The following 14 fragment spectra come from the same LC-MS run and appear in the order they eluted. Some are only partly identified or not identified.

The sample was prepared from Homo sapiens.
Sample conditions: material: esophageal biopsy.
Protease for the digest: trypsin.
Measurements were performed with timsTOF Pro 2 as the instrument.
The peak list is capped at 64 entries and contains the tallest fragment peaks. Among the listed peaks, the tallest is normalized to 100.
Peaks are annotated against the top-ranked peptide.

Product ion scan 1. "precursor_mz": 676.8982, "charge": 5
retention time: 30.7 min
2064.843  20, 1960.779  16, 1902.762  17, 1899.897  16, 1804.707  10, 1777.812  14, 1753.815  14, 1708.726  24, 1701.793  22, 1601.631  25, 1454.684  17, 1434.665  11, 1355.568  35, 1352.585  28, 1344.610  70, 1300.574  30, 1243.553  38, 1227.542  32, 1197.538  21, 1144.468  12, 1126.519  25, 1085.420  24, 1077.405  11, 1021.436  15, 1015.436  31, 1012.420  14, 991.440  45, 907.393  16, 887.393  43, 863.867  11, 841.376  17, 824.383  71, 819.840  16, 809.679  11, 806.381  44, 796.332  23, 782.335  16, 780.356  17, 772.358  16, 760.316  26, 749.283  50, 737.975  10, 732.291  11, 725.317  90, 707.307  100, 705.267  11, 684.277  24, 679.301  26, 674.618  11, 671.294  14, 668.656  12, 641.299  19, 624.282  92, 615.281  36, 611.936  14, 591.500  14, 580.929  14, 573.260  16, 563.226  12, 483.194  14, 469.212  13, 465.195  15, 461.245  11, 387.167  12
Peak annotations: none
Match: unassigned

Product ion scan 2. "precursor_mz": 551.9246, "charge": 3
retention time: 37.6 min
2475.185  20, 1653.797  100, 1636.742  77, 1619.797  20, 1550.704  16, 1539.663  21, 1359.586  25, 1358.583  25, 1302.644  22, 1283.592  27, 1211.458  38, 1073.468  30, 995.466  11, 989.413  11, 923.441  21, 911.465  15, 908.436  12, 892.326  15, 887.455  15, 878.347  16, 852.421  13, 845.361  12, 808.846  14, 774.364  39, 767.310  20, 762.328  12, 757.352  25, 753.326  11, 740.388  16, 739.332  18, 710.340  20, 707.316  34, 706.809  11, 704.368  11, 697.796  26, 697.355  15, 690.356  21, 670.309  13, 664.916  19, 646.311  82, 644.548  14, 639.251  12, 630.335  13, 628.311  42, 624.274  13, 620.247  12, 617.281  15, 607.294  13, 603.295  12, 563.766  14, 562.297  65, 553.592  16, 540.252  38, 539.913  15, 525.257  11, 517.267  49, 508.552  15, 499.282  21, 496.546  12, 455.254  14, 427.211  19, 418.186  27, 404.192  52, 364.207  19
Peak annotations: 404.192 is y3, 499.282 is b4, 517.267 is y4, 617.281 is b10-NH3^2, 628.311 is y5-H2O, 646.311 is y5, 697.796 is y11-H2O^2, 706.809 is y11^2, 757.352 is y6-NH3, 762.328 is y12-NH3^2, 767.310 is b6, 774.364 is y6, 887.455 is y7, 1283.592 is y10
Match: LQEKEDLQELNDR plus an aluminium ion in place of three protons (+23.958 Da), site not determined
Reliability: 0.90

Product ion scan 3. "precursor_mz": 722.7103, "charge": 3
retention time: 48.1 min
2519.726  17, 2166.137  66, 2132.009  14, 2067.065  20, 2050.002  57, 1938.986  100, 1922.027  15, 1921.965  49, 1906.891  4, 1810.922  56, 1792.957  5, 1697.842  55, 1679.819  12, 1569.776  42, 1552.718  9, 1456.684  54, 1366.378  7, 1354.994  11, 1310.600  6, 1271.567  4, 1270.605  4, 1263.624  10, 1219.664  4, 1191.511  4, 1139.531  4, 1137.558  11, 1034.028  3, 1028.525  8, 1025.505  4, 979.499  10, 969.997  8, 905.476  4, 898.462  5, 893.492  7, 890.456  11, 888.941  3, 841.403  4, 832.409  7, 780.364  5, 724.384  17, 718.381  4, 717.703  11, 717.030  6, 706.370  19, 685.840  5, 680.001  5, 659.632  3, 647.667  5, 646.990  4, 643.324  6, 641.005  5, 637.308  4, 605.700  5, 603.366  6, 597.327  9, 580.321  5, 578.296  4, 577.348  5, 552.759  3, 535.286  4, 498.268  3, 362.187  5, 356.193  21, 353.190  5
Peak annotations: 356.193 is b3, 498.268 is internal-QQLQ, 578.296 is y10^2, 597.327 is b5, 717.030 is p-NH3^3, 890.456 is y8, 969.997 is y17^2, 1025.505 is y18-NH3^2, 1034.028 is y18^2, 1137.558 is y10-H2O, 1270.605 is y11, 1456.684 is y13, 1569.776 is y14, 1679.819 is y15-H2O, 1697.842 is y15, 1810.922 is y16, 1921.965 is y17-NH3, 1938.986 is y17, 2050.002 is y18-NH3, 2067.065 is y18
Match: VQQLQISVDQHGDNLKN[Deamidated]TK
Reliability: 0.50
Alternative assignments: VQQLQISVDQHGDN[Deamidated]LKNTK - 0.35
The doubt is over which residue is modified.

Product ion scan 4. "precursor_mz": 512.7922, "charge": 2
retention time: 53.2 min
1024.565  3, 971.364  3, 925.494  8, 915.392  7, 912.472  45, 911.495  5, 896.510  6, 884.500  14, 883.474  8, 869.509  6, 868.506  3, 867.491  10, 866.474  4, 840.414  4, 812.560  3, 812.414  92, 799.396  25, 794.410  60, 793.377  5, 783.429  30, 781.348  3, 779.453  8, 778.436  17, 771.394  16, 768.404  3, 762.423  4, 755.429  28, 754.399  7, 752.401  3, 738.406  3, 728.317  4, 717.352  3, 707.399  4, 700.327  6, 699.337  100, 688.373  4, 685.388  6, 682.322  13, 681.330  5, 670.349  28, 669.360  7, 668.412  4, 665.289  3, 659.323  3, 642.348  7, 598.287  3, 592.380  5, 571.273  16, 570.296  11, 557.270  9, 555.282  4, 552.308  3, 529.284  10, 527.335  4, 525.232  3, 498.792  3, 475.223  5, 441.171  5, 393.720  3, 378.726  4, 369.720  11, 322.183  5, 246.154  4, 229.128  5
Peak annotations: 229.128 is y2-NH3, 246.154 is y2, 475.223 is y4, 570.296 is y5-H2O, 571.273 is y5-NH3, 681.330 is y6-H2O, 699.337 is y6, 794.410 is y7-H2O, 812.414 is y7, 925.494 is y8, 1024.565 is p
Match: VILE[Dehydrated]IDNAR
Reliability: 0.60
Alternative assignments: VILEID[Dehydrated]NAR - 0.20
The doubt is over which residue is modified.

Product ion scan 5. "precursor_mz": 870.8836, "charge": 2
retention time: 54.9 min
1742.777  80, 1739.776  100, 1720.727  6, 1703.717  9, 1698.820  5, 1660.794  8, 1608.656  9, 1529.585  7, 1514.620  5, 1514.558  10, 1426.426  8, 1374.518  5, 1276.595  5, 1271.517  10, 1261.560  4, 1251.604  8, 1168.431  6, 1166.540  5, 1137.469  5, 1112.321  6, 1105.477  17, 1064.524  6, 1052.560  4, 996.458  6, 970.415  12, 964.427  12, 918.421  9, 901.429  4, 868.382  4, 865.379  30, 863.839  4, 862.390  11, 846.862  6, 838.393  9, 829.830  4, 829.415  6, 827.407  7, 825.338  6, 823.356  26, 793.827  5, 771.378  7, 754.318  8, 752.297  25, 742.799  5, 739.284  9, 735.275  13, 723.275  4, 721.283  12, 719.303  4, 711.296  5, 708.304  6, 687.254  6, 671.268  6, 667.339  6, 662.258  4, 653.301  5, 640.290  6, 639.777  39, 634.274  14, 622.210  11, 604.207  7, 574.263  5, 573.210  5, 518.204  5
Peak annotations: 708.304 is y6-H2O, 754.318 is b7-NH3, 823.356 is y7, 862.390 is p-NH3^2, 918.421 is b8, 970.415 is y8, 1271.517 is y11, 1514.620 is y13
Match: ILDQGEDFPASEM[Dioxidation]TR
Reliability: 0.35

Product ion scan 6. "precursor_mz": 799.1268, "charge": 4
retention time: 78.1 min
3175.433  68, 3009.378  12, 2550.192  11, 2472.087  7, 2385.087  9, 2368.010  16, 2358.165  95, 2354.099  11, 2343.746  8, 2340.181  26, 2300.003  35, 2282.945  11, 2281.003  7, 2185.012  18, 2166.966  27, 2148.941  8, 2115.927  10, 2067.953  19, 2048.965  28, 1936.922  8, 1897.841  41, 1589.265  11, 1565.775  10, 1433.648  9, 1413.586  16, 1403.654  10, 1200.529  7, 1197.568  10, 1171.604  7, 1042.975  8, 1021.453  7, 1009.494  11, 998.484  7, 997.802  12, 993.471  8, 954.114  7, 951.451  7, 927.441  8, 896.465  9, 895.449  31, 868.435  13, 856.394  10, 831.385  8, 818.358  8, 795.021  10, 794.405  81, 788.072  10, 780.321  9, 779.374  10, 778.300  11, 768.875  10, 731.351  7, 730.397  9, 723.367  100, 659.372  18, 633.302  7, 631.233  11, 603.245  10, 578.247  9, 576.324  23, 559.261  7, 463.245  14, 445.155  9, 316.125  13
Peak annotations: 445.155 is b4, 463.245 is y4, 631.233 is b5, 659.372 is y6-CH4SO, 723.367 is y6, 768.875 is y14-NH3^2, 778.300 is b6, 794.405 is y7, 895.449 is y8, 1009.494 is y9, 1197.568 is y11, 1413.586 is b12, 1897.841 is b16, 2185.012 is b19
Match: DAEEWFHT[Dehydrated]KSAELNKEVSTNTAM[Oxidation]IQTSK
Reliability: 0.15
Alternative assignments: DAEEWFHTKSAE[Dehydrated]LNKEVSTNTAM[Oxidation]IQTSK - 0.10; DAEEWFHTKS[Dehydrated]AELNKEVSTNTAM[Oxidation]IQTSK - 0.10
The doubt is over which residue is modified.

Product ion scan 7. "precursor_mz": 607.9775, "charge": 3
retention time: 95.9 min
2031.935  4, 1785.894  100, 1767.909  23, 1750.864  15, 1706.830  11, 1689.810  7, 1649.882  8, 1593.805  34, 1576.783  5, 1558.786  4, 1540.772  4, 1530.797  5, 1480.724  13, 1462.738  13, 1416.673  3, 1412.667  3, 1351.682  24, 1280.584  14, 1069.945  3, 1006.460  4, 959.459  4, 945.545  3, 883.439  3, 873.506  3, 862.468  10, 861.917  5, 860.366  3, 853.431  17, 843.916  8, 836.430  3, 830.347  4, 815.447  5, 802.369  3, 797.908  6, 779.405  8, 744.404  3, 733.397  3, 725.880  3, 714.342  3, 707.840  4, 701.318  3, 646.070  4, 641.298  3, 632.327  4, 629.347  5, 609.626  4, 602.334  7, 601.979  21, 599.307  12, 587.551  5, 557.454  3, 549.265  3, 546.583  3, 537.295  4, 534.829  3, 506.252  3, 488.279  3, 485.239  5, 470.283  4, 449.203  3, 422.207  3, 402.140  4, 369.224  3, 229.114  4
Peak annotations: 229.114 is b2, 488.279 is y4, 599.307 is y5-H2O, 601.979 is p-H2O^3, 853.431 is y15-NH3^2, 861.917 is y15^2, 1006.460 is b9, 1462.738 is y13-H2O, 1480.724 is y13, 1558.786 is b14-H2O, 1576.783 is b14, 1593.805 is y14
Match: VELEAALQQAKEELAR, carrying an aluminium ion in place of three protons (+23.958 Da) at an undetermined site
Reliability: 0.25

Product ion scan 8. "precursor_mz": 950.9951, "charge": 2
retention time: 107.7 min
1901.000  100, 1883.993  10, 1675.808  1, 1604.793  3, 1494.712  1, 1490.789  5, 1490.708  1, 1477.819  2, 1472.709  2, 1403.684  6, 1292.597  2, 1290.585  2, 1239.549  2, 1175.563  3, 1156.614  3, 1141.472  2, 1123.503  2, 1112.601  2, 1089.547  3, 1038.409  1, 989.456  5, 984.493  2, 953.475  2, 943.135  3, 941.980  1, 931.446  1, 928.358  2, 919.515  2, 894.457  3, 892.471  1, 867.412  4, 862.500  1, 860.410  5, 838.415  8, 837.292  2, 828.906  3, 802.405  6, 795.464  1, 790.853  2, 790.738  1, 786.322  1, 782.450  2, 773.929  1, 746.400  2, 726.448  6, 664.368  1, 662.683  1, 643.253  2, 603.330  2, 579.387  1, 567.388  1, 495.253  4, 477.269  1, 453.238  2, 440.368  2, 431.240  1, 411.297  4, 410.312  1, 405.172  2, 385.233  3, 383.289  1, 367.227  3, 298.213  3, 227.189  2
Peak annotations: 298.213 is b3, 411.297 is b4, 495.253 is y4, 726.448 is b7, 795.464 is b8-H2O, 802.405 is y14^2, 828.906 is y15-H2O^2, 860.410 is y7, 894.457 is y16^2, 989.456 is y8, 1156.614 is b11, 1175.563 is y10, 1290.585 is y11, 1403.684 is y12, 1472.709 is y13-H2O, 1477.819 is b14, 1490.708 is y13, 1901.000 is p
Match: LIALSIDSVEDHLAW[Trp->Kynurenin]SK
Reliability: 0.80

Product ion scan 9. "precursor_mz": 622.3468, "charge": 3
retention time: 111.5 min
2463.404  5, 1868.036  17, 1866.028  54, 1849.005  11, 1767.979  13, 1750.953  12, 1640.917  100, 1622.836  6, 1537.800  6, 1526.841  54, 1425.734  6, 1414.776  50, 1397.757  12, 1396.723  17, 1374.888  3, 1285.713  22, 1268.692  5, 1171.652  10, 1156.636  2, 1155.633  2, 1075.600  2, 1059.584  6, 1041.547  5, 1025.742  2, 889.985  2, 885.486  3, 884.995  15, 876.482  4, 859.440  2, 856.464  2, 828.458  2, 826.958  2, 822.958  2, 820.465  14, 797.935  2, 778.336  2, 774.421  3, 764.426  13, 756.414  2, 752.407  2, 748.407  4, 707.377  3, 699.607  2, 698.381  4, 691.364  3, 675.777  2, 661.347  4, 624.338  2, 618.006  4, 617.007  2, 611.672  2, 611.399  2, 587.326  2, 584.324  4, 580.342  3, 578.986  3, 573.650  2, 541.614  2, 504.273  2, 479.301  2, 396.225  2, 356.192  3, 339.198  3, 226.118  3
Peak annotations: 226.118 is b2, 339.198 is b3, 356.192 is internal-LQN, 396.225 is y6^2, 580.342 is b5, 661.347 is y5-NH3, 698.381 is y12-H2O^2, 707.377 is y12^2, 774.421 is y6-NH3, 820.465 is y14^2, 1041.547 is y9-NH3, 1171.652 is y10, 1285.713 is y11, 1396.723 is y12-NH3, 1526.841 is y13, 1750.953 is y15-NH3, 1767.979 is y15
Match: PQLLQNIN[Ammonia-loss]GIIEAFRR
Reliability: 0.25
Alternative assignments: PQLLQN[Ammonia-loss]INGIIEAFRR - 0.10
The doubt is over which residue is modified.

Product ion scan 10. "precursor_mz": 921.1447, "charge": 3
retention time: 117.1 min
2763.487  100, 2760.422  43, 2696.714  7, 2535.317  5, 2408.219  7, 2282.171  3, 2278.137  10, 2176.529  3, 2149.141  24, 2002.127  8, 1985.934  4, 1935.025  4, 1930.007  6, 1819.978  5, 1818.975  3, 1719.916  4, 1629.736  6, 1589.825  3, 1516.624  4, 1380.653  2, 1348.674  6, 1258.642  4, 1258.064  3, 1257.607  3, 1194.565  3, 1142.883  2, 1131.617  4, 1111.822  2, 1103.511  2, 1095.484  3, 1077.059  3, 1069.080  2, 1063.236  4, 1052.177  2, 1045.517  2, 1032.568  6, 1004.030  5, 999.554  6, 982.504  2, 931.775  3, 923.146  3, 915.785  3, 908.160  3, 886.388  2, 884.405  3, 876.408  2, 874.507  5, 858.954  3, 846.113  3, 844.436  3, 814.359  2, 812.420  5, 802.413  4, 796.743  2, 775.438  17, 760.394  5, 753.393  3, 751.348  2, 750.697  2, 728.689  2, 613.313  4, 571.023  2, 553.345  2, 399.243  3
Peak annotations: 613.313 is b5, 760.394 is b6, 802.413 is y14^2, 858.954 is y15^2, 982.504 is y9-NH3, 999.554 is y9, 1045.517 is b9, 1348.674 is y12, 2149.141 is y19, 2278.137 is y20, 2535.317 is y22
Match: LLEQEFADVIVK[Formyl]PHDPATVDEVLR
Reliability: 0.40

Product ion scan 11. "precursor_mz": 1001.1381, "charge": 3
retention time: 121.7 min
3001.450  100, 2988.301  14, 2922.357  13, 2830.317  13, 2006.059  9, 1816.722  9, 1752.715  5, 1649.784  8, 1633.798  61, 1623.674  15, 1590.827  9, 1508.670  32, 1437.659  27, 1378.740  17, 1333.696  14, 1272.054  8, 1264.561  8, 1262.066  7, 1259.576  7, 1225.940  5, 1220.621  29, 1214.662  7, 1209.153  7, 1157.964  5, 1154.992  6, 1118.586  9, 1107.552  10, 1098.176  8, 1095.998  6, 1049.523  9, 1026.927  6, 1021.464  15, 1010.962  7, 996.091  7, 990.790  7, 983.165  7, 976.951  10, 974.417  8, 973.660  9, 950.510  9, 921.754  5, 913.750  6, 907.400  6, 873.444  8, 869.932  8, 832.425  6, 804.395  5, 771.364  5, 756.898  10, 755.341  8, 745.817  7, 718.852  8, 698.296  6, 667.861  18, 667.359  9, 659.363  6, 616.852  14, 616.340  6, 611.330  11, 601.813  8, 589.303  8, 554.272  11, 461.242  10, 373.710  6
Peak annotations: 461.242 is y3, 589.303 is y5, 616.340 is b11-H2O^2, 745.817 is y12-H2O^2, 950.510 is b8, 1021.464 is y8, 1118.586 is b10-H2O, 1262.066 is b22-H2O^2, 1378.740 is b12, 1508.670 is y12, 1590.827 is b14, 1623.674 is y13, 1752.715 is y14
Match: SFIKDYPVVSIEDPFDQDDW[Oxidation]GAWQK
Reliability: 0.35

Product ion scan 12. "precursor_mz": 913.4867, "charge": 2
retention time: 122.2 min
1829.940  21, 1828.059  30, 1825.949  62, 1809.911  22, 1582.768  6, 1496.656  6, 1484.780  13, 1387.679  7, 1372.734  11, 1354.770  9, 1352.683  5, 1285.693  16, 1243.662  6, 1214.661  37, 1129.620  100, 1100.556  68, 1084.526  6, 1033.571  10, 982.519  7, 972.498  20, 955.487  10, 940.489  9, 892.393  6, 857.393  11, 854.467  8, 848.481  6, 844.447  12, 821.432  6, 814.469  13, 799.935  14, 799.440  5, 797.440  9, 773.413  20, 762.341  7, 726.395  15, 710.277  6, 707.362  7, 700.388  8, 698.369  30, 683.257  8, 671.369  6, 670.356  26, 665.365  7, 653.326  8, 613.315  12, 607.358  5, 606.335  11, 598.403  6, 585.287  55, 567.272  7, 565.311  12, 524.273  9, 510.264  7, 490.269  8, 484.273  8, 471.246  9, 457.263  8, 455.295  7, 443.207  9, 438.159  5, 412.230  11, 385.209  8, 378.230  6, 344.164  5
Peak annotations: 385.209 is internal-LEAA, 471.246 is b4, 524.273 is b5-H2O, 613.315 is b6, 726.395 is b7, 773.413 is y6, 799.440 is y14^2, 844.447 is y7, 854.467 is b8, 955.487 is y8-NH3, 972.498 is y8, 982.519 is b9, 1100.556 is y9, 1484.780 is y13, 1825.949 is p
Match: VELEAALQQAK[Formyl]EELAR
Reliability: 0.75

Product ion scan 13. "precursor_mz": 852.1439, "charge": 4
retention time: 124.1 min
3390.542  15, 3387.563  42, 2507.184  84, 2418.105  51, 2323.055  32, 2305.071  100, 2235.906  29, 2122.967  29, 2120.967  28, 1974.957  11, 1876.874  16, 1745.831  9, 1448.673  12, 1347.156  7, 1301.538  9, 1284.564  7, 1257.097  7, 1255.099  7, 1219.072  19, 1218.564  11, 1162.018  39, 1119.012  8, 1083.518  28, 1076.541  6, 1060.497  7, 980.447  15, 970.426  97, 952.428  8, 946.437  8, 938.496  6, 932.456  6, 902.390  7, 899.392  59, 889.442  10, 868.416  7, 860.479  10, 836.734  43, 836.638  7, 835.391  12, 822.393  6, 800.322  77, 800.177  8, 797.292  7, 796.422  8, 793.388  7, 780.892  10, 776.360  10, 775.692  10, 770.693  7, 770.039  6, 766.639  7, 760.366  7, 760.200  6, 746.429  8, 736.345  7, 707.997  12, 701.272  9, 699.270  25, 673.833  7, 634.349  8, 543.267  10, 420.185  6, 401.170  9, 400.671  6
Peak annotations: 400.671 is y6^2, 420.185 is y3-NH3, 699.270 is y5, 707.997 is b18^3, 800.322 is y6, 835.391 is y7-CH4SO, 899.392 is y7, 946.437 is b16^2, 952.428 is y8-H2O, 970.426 is y8, 1083.518 is y9, 1162.018 is b20^2, 1218.564 is b21^2, 1219.072 is b21^2 iso1, 1284.564 is y11, 1745.831 is b15-NH3, 2305.071 is b20-H2O, 2323.055 is b20, 2418.105 is b21-H2O, 2507.184 is b22
Match: KKM[Dioxidation]DLIDLEDETIDAEVMNSLAVTM[Oxidation]DDFR
Reliability: 0.30

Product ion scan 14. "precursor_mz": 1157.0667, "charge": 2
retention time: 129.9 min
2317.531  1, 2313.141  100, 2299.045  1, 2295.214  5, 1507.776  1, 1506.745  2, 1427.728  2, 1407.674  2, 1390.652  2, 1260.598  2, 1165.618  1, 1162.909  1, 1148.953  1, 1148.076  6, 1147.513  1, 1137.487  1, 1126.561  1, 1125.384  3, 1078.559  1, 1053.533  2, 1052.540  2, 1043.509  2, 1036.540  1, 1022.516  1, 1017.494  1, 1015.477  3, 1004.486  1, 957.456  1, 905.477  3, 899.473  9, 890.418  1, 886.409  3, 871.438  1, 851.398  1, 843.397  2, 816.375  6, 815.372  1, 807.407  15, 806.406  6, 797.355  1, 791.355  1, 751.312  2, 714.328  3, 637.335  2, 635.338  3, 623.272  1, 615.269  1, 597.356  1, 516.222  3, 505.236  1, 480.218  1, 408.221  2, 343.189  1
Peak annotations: 408.221 is y3, 505.236 is y4-NH3, 516.222 is b5, 714.328 is b7, 797.355 is b8-H2O, 807.407 is y7, 815.372 is b8, 886.409 is b9, 899.473 is y16^2, 1015.477 is b10-H2O, 1053.533 is y9, 1147.513 is b11, 1148.076 is p-H2O^2, 1260.598 is b12, 1390.652 is b13-NH3, 1407.674 is b13, 1427.728 is y12, 1506.745 is b14, 2313.141 is p
Match: VEGTEPTTAFNLFVGN[Deamidated]LNFNK
Reliability: 0.70
Alternative assignments: VEGTEPTTAFNLFVGNLN[Deamidated]FNK - 0.15
The doubt is over which residue is modified.